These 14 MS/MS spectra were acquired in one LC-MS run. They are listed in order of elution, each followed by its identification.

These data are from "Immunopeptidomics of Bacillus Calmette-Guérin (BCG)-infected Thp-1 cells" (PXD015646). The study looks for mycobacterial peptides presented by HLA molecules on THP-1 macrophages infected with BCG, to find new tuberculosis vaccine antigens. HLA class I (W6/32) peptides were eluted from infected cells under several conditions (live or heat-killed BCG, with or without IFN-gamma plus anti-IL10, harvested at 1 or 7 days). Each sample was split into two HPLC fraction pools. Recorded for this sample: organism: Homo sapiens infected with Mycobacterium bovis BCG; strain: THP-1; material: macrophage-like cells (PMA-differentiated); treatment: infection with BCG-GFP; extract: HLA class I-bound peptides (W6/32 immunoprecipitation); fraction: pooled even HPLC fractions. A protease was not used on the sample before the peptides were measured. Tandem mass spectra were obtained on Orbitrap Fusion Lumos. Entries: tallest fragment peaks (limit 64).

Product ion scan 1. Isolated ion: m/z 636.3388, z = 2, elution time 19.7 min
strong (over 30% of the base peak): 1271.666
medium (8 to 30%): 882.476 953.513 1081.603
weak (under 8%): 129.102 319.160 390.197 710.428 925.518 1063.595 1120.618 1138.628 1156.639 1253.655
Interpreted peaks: y_3 +KGD (319.160), y_4 +A (390.197), b_6 (710.428), b_8 +GD (882.476), b_9 +A (953.513), b_10 +K (1081.603), b_11 +G (1138.628), b_10-H2O (1063.595), b_11-H2O (1120.618), a_9 (925.518), precursor (1271.666)
Suggested sequence: PKRKAEGDAKGD
Confidence in the match: very likely, 90%
Other candidates: nothing close
Modified residues: none
Formula: C52H90N18O19
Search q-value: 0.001
Protein match: Non-histone chromosomal protein HMG-17 (HMGN2, P05204)
Observed mass: 1270.663 Da

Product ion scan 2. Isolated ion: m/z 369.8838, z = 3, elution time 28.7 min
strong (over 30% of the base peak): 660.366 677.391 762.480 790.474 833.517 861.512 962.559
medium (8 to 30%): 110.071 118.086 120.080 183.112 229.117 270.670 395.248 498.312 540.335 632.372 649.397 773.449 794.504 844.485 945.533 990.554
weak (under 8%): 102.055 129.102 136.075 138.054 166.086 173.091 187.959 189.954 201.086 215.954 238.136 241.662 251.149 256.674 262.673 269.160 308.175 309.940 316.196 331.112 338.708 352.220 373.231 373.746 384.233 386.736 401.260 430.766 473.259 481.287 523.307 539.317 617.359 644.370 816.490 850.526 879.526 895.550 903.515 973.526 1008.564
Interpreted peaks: y_1 +V (118.086), b_3 +RLN (384.233), b_4 +R (540.335), b_4²⁺ (270.670), b_5 +H (677.391), b_6 +L (790.474), b_7 +A (861.512), b_8 +E (990.554), y_2-H2O (229.117), b_4-NH3 (523.307), b_5-NH3 (660.366), b_6-NH3 (773.449), b_6-H2O²⁺ (386.736), b_7-NH3 (844.485), b_8-NH3 (973.526), a_5 (649.397), a_6 (762.480), a_7 (833.517), a_8 (962.559), int(AE-CO) (173.091), int(AE) (201.086), int(HL) (251.149), Imm-E (102.055), Imm-H (110.071)
Suggested sequence: RLNRHLAEV
Confidence in the match: near certain, 99%
Other candidates: nothing close
Modified residues: none
Formula: C47H82N18O13
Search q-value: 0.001
Protein match: E3 ubiquitin-protein ligase BRE1A (RNF20, Q5VTR2)
Observed mass: 1106.630 Da

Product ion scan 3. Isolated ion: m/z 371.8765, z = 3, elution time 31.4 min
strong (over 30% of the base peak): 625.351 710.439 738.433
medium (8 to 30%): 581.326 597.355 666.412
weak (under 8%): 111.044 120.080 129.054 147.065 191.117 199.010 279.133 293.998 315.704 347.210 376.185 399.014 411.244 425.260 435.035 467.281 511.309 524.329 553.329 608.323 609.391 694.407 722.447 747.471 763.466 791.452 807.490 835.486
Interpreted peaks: y_2 +PY (279.133), y_3 +P (376.185), b_4 (511.309), b_5 +N (625.351), b_6 +I (738.433), b_7 +P (835.486), b_5-NH3 (608.323), a_5 (597.355), a_6 (710.439), a_7 (807.490)
Suggested sequence: TPRRNIPPY
Confidence in the match: near certain, 98%
Other candidates: nothing close
Modified residues: none
Formula: C50H80N16O13
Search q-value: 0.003
Protein match: X-ray repair cross-complementing protein 6 (XRCC6, P12956)
Observed mass: 1112.608 Da

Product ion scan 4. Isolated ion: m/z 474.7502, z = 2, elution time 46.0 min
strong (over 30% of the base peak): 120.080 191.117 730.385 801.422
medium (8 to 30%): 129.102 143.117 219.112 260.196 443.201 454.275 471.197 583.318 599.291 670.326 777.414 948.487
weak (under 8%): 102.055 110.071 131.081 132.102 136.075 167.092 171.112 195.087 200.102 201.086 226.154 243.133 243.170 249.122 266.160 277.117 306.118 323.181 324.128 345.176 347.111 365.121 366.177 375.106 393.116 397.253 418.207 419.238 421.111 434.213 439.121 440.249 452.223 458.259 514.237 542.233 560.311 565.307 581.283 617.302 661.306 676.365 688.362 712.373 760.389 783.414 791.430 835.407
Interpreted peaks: y_1 +L (132.102), y_2 +K (260.196), y_3 +H (397.253), y_4 +G (454.275), y_5 +E (583.318), y_6 +F (730.385), y_7 +A (801.422), b_2 +FA (219.112), b_3 +F (366.177), y_2-NH3 (243.170), y_5-H2O (565.307), y_6-H2O (712.373), y_7-H2O (783.414), a_2 (191.117), precursor (948.487), int(GH-CO) (167.092), int(GH) (195.087), int(FE-CO) (249.122), int(HK) (266.160), int(FE) (277.117), int(EGH-H2O) (306.118), int(GHK) (323.181), int(EGH) (324.128), int(EGHK) (452.223), int(FEGH) (471.197), Imm-E (102.055), Imm-H (110.071), Imm-F (120.080)
Suggested sequence: FAFEGHKL
Confidence in the match: near certain, 99%
Other candidates: nothing close
Modified residues: none
Formula: C46H65N11O11
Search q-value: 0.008
Protein match: Vacuolar protein sorting-associated protein 11 homolog (VPS11, Q9H270)
Observed mass: 947.486 Da

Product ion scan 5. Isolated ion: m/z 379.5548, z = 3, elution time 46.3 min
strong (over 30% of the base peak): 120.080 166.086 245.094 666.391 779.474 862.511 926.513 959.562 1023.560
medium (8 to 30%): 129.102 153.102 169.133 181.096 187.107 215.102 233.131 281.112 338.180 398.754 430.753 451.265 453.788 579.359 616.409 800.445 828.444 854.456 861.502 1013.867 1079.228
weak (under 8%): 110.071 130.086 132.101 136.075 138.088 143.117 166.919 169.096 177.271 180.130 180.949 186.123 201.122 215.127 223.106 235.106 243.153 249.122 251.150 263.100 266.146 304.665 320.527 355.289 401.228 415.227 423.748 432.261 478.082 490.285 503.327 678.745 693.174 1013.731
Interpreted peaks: y_2 +RY (338.180), y_3 +L (451.265), y_4 +K (579.359), y_5 +S (666.391), y_6 +I (779.474), y_7 +M[Oxidation] (926.513), y_8 +P (1023.560), y_7-CH4SO (862.511), y_8-CH4SO (959.562), Imm-Y (136.075)
Suggested sequence: IPM[Oxidation]ISKLRY
Confidence in the match: near certain, 99%
Other candidates: nothing close
Modified residues: oxidation on M3
Formula: C52H89N13O13S
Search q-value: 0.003
Protein match: Structural maintenance of chromosomes protein 3 (SMC3, Q9UQE7)
Observed mass: 1135.643 Da

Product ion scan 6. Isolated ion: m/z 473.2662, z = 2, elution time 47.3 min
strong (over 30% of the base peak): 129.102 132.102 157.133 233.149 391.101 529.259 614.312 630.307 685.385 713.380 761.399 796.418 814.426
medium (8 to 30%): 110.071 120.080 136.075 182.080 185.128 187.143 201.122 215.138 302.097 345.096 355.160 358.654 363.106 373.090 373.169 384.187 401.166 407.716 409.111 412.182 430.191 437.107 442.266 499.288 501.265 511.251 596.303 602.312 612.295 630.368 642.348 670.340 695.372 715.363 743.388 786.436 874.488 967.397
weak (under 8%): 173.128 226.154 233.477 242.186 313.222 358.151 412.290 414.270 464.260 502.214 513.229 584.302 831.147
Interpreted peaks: y_1 +I (132.102), y_2 +T (233.149), y_7 (761.399), y_8 +L (874.488), b_2 +AL (185.128), b_3 +K (313.222), b_4 +E (442.266), b_5 +G (499.288), b_6 +D (614.312), b_7 +V (713.380), b_8 +T (814.426), b_8²⁺ (407.716), y_2-H2O (215.138), y_7-H2O (743.388), b_6-H2O (596.303), b_7-H2O (695.372), b_8-H2O (796.418), a_2 (157.133), a_4 (414.270), a_7 (685.385), a_8 (786.436), precursor-H2O²⁺ (464.260), int(VT-CO) (173.128), int(VT) (201.122), int(LK) (242.186), int(EGD) (302.097), int(GDVT) (373.169), int(EGDV) (401.166), int(KEGD) (430.191)
Suggested sequence: ALKEGDVTI
Confidence in the match: near certain, 99%
Other candidates: nothing close
Modified residues: none
Formula: C41H72N10O15
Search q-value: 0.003
Protein match: Serologically defined colon cancer antigen 8 (SDCCAG8, Q86SQ7)
Observed mass: 944.518 Da

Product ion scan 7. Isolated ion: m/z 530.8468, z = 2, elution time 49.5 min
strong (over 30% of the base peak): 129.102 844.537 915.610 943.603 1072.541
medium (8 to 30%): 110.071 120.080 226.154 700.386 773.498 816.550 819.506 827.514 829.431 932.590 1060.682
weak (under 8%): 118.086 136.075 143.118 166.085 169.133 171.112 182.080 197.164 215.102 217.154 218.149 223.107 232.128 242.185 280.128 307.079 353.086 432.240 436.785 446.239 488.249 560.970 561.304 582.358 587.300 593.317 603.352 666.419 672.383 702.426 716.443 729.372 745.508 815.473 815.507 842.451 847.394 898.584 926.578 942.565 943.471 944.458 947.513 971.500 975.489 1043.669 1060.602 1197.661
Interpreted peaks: y_1 +V (118.086), y_2 +V (217.154), y_7 (819.506), y_8 +L (932.590), b_2 +KL (242.185), b_6 (773.498), b_7 +A (844.537), b_8 +V (943.603), b_7-NH3 (827.514), b_8-NH3 (926.578), a_6 (745.508), a_8 (915.610), precursor (1060.682), Imm-Y (136.075)
Suggested sequence: KLVRLYAVV
Confidence in the match: near certain, 99%
Other candidates: nothing close
Modified residues: none
Formula: C51H89N13O11
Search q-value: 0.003
Protein match: Tyrosine-protein kinase Lyn (LYN, P07948)
Observed mass: 1059.679 Da

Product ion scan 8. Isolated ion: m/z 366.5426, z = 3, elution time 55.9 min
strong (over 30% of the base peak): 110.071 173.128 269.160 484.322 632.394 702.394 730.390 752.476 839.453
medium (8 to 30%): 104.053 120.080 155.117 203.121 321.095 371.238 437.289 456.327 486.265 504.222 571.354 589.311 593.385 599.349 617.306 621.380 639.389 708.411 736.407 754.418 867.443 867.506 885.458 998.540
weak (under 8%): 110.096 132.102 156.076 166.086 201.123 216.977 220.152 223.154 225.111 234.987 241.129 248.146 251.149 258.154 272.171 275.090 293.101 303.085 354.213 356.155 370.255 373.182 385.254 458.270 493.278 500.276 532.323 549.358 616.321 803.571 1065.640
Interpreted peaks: y_1 +I (132.102), y_2 +H (269.160), y_6 (752.476), y_7 +D (867.506), y_8 +M (998.540), y_2-H2O (251.149), a_2 (203.121), int(TRI) (371.238), int(DTR) (373.182), int(TRIL) (484.322), int(DTRI) (486.265), int(MDTR) (504.222), Imm-M (104.053), Imm-H (110.071)
Suggested sequence: VMDTRILHI
Confidence in the match: near certain, 99%
Other candidates: nothing close
Modified residues: none
Formula: C48H84N14O13S
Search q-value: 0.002
Protein match: Cyclic AMP-dependent transcription factor ATF-6 alpha (ATF6, P18850)
Observed mass: 1096.606 Da

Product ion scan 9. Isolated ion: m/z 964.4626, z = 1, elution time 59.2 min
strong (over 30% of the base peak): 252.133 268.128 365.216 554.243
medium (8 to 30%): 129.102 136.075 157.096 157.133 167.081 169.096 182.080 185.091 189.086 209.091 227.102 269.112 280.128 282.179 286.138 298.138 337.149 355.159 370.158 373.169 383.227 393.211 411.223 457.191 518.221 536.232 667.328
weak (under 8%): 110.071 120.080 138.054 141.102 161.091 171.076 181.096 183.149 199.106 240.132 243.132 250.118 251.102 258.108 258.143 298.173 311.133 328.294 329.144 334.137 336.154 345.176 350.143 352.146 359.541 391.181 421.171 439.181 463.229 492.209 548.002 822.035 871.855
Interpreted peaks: y_1 +Y (182.080), y_2 +S (269.112), y_3 +T (370.158), y_4 +S (457.191), y_5 +P (554.243), y_6 +L (667.328), b_2 +EP (227.102), b_3 +A (298.138), b_4 +L (411.223), y_2-H2O (251.102), y_3-H2O (352.146), y_4-H2O (439.181), y_5-H2O (536.232), b_4-H2O (393.211), a_2 (199.106), a_4 (383.227), int(PST-H2O) (268.128), int(PAL) (282.179), int(PST) (286.138), int(LPS) (298.173), int(PSTS) (373.169), Imm-Y (136.075)
Suggested sequence: EPALPSTSY
Confidence in the match: near certain, 99%
Other candidates: nothing close
Modified residues: none
Formula: C43H65N9O16
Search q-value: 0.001
Protein match: Negative elongation factor A (NELFA, Q9H3P2)
Observed mass: 963.455 Da

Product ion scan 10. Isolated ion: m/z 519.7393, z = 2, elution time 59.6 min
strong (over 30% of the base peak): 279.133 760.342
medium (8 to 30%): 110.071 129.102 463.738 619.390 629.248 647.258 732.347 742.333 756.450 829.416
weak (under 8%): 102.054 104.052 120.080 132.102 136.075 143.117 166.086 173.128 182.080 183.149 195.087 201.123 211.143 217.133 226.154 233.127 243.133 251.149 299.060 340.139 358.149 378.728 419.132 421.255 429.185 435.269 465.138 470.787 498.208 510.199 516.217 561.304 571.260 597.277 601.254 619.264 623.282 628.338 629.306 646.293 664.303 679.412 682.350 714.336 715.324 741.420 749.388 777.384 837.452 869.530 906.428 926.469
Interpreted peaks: y_1 +Y (182.080), y_2 +P (279.133), b_2 +HG (195.087), b_3 +Y (358.149), b_4 +A (429.185), b_5 +S (516.217), b_6 +M (647.258), b_7 +L (760.342), b_3-H2O (340.139), b_5-H2O (498.208), b_6-H2O (629.248), b_7-H2O (742.333), a_6 (619.264), a_7 (732.347), int(LP-CO) (183.149), int(LP) (211.143), Imm-M (104.052), Imm-H (110.071), Imm-Y (136.075)
Suggested sequence: HGYASMLPY
Confidence in the match: near certain, 99%
Other candidates: nothing close
Modified residues: none
Formula: C48H67N11O13S
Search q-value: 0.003
Protein match: Max dimerization protein 1 (MXD1, Q05195)
Observed mass: 1037.464 Da

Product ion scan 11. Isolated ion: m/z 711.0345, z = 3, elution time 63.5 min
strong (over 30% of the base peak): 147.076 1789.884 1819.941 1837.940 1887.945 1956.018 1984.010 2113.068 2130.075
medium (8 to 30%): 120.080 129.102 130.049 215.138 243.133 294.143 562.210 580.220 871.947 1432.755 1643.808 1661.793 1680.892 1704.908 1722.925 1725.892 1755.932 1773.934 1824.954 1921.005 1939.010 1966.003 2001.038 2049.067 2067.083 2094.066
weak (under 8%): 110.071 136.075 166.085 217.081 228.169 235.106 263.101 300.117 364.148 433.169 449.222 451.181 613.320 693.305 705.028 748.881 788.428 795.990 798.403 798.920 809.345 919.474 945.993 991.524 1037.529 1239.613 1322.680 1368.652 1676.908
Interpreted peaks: y_1 +Q (147.076), y_2 +F (294.143), y_13 (1661.793), y_14 +K (1789.884), b_2 +EI (243.133), b_13²⁺ (788.428), b_14 +F (1722.925), b_15 +D (1837.940), b_15²⁺ (919.474), y_1-NH3 (130.049), y_11-NH3 (1368.652), y_14-CH4SO (1725.892), y_15-CH4SO (1824.954), y_16-H2O (1984.010), b_14-H2O (1704.908), b_15-CH4SO (1773.934), b_15-H2O (1819.941), b_16-CH4SO (1921.005), a_2 (215.138), precursor-H2O³⁺ (705.028), Imm-F (120.080)
Suggested sequence: EIVKEFM[Oxidation]TPRKLSFDFQ
Confidence in the match: very likely, 90%
Other candidates: nothing close
Modified residues: oxidation on M7
Formula: C98H151N23O28S
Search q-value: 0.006
Protein match: Tryptophan--tRNA ligase, cytoplasmic (WARS1, P23381)
Observed mass: 2130.082 Da

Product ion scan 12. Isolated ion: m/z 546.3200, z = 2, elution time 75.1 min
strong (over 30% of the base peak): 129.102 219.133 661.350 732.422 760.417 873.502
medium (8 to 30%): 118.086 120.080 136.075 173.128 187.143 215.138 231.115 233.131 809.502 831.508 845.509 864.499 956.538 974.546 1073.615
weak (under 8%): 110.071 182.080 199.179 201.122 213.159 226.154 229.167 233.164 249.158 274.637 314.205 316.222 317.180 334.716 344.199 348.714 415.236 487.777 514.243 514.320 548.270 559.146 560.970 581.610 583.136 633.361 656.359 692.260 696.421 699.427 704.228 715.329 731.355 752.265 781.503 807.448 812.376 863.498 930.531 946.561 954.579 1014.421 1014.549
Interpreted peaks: y_1 +V (118.086), y_2 +T (219.133), y_7 (831.508), b_4 (548.270), b_4²⁺ (274.637), b_5 +L (661.350), b_6 +V (760.417), b_7 +L (873.502), b_8 +T (974.546), b_8²⁺ (487.777), y_2-H2O (201.122), y_3-H2O (314.205), b_6-CH4SO (696.421), b_7-CH4SO (809.502), b_8-H2O (956.538), a_2 (233.131), a_6 (732.422), a_7 (845.509), precursor-CH4SO²⁺ (514.320), int(LT-CO) (187.143), int(LV) (213.159), int(LT) (215.138)
Suggested sequence: M[Oxidation]LMRLVLTV
Confidence in the match: near certain, 98%
Other candidates: nothing close
Modified residues: oxidation on M1
Formula: C48H90N12O12S2
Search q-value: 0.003
Protein match: Prostaglandin G/H synthase 1 (PTGS1, P23219)
Observed mass: 1090.625 Da

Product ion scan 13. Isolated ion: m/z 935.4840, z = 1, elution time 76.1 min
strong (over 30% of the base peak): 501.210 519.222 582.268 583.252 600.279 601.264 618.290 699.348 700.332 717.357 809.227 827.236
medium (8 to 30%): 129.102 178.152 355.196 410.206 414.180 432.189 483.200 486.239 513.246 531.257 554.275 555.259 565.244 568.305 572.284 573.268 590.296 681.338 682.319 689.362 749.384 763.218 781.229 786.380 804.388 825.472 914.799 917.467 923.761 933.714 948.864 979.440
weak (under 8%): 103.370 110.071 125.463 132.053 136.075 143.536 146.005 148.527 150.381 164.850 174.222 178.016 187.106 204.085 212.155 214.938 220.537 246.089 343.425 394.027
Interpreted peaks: y_7 (749.384), b_2 +SV (187.106), b_4 +MN (432.189), b_5 +S (519.222), b_6 +V (618.290), b_7 +V (717.357), b_8 +S (804.388), b_4-H2O (414.180), b_5-H2O (501.210), b_6-H2O (600.279), b_6-NH3 (601.264), b_7-H2O (699.348), b_7-NH3 (700.332), b_8-H2O (786.380), a_6 (590.296), a_7 (689.362), precursor-H2O (917.467), int(MN) (246.089)
Suggested sequence: SVMNSVVSL
Confidence in the match: near certain, 99%
Other candidates: nothing close
Modified residues: none
Formula: C39H70N10O14S
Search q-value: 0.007
Protein match: Eukaryotic translation initiation factor 3 subunit M (EIF3M, Q7L2H7)
Observed mass: 934.477 Da

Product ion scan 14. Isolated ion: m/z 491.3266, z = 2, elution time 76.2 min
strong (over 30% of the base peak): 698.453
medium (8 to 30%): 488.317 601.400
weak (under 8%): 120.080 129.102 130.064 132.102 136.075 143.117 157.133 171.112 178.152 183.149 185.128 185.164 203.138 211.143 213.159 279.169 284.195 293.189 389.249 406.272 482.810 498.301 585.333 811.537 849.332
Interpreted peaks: y_1 +L (132.102), y_3 +RT (389.249), y_4 +V (488.317), y_5 +L (601.400), y_6 +P (698.453), y_7 +L (811.537), y_7²⁺ (406.272), b_2 +GL (171.112), b_3 +L (284.195), a_2 (143.117), precursor-NH3²⁺ (482.810), int(LP-CO) (183.149), int(LV-CO) (185.164), int(LP) (211.143), int(LV) (213.159)
Suggested sequence: GLLPLVRTL
Confidence in the match: near certain, 98%
Other candidates: nothing close
Modified residues: none
Formula: C46H84N12O11
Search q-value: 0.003
Protein match: B-cell lymphoma 3 protein (BCL3, P20749)
Observed mass: 980.639 Da